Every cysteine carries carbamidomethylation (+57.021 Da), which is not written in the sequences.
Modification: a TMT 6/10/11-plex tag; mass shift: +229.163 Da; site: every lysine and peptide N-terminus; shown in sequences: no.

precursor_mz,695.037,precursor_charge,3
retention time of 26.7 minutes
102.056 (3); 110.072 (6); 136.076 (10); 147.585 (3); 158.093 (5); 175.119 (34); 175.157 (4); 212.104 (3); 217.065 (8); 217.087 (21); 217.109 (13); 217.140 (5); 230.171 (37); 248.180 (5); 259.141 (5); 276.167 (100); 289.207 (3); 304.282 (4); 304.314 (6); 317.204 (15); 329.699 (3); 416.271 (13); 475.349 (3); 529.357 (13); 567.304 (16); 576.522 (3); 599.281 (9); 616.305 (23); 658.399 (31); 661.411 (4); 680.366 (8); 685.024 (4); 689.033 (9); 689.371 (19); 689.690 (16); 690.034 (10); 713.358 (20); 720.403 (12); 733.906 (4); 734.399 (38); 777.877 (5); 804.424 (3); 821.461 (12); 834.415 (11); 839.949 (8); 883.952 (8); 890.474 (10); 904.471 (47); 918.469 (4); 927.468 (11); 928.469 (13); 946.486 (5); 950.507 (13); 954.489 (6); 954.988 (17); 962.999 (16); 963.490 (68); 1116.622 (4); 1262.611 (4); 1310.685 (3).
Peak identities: 102.056 -> immonium E, 136.076 -> immonium Y, 158.093 -> y1-NH3, 175.119 -> y1, 212.104 -> internal PN, 230.171 -> whole tag, 259.141 -> y2-NH3, 276.167 -> y2, 289.207 -> a1, 317.204 -> b1, 416.271 -> b2, 529.357 -> b3, 567.304 -> y7++, 599.281 -> y5-NH3, 616.305 -> y5, 658.399 -> b4, 689.033 -> prec-H2O+++, 689.371 -> prec-H2O+++ 13C, 713.358 -> y9++, 734.399 -> b8++, 777.877 -> y10++, 821.461 -> b5, 834.415 -> y11++, 839.949 -> b10++, 883.952 -> y12++, 904.471 -> b11++, 946.486 -> b12-NH3++, 950.507 -> b6, 954.988 -> b12++
Top hit: SVIEYECKPNETR - near certain
Elemental formula: C84[13C]8H149N21[15N]2O29S; Calculated monoisotopic mass: 2082.0821 Da; Explained intensity: 65%; Bond coverage: 10 of 12; Observed mass: 2082.089 Da; Termini: one end was not made by the enzyme

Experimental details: The biological material was derived from Rattus norvegicus. The sample: material: adenohypophysis; multiplexed conditions: negative control and GnRH (gonadorelin) treated. Digested with trypsin. The peptide ions were fragmented by HCD; the mass spectrometer was Q Exactive HF.